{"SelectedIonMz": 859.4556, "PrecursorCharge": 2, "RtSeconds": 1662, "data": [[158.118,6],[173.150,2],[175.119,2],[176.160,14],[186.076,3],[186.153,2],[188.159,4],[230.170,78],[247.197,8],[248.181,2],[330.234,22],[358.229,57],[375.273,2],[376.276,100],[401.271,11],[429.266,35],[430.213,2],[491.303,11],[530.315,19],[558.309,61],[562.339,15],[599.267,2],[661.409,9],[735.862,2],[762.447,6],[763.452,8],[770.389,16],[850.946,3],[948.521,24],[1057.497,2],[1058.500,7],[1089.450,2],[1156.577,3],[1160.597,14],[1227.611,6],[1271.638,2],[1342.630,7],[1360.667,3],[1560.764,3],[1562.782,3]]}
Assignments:
- 376.276: y1
- 230.170: intact tag
- 558.309: b3
- 358.229: b1
- 429.266: b2
- 948.521: y7
- 330.234: a1
- 530.315: a3
- 770.389: b5
- 562.339: y3
- 1160.597: y9
- 491.303: y2
- 401.271: a2
- 661.409: y4
- 1342.630: b11
- 1227.611: b10
- 850.946: precursor-NH3^2+
- 1156.577: b9
- 599.267: internal PDGTEV
- 1057.497: b8
- 1271.638: y10-H2O
Best hit: (+229.16)-QAEPDGTEVADK(+229.16)
Posterior probability: 99%
Mods: a TMT 6/10/11-plex tag on the N-terminus and a TMT 6/10/11-plex tag on K12 | Precursor mass error: +1.8 ppm | Order not fixed by the main ion series: P4-D5, G6-E8

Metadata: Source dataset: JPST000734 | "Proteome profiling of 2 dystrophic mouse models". The sample was prepared from Mus musculus. Conditions of this sample: strain: C57BL/6 background; material: tibialis anterior muscle; health: mixed: healthy and Duchenne muscular dystrophy models; multiplexed genotypes: wild type, mdx, mdx52 (3 mice each); fraction: IEF fraction 11. Proteins were subjected to digestion with trypsin. Note that the data were acquired on Q Exactive with HCD fragmentation.